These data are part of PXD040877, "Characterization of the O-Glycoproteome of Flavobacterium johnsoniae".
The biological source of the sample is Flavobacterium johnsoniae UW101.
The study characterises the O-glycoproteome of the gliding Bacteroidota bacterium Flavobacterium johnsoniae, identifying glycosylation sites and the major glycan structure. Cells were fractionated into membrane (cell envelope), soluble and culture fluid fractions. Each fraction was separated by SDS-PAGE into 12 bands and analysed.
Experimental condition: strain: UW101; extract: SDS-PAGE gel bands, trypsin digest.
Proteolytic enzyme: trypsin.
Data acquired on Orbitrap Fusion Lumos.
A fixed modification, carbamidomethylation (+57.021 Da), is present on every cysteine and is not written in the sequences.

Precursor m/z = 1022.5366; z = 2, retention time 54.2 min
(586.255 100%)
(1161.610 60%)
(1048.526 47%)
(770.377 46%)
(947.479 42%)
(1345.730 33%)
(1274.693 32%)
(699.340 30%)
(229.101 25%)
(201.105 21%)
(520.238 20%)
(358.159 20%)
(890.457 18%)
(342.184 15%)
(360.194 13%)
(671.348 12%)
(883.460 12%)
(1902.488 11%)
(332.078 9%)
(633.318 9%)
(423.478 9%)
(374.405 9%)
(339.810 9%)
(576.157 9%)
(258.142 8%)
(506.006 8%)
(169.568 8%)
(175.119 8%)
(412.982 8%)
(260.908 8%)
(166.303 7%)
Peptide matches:
1. [+26.0157]-AMLEDIAILTGGTVISEER [probable, 90%]
Modifications: an acetaldehyde adduct on the N-terminus; Calculated monoisotopic mass: 2043.0558 Da; Matched intensity: 84%; Bonds covered: 12 of 18; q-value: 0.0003; Protein: Chaperonin GroEL (groEL, A5FIV1); Species: Flavobacterium johnsoniae; Order not fixed by the main ion series: A1-M2, E4-D5, G12-V14, S16-E18
Fragment assignments:
(586.255 100%) b5
(1161.610 60%) y11
(1048.526 47%) y10
(770.377 46%) b7
(947.479 42%) y9
(1345.730 33%) y13
(1274.693 32%) y12
(699.340 30%) b6
(229.101 25%) b2
(201.105 21%) a2
(520.238 20%) y4
(358.159 20%) LED internal
(890.457 18%) y8
(342.184 15%) b3
(360.194 13%) none
(671.348 12%) a6
(883.460 12%) b8
(1902.488 11%) none
(332.078 9%) none
(633.318 9%) y5
(423.478 9%) none
(374.405 9%) none
(339.810 9%) none
(576.157 9%) none
(258.142 8%) GTV internal
(506.006 8%) none
(169.568 8%) none
(175.119 8%) y1
(412.982 8%) none
(260.908 8%) none
(166.303 7%) none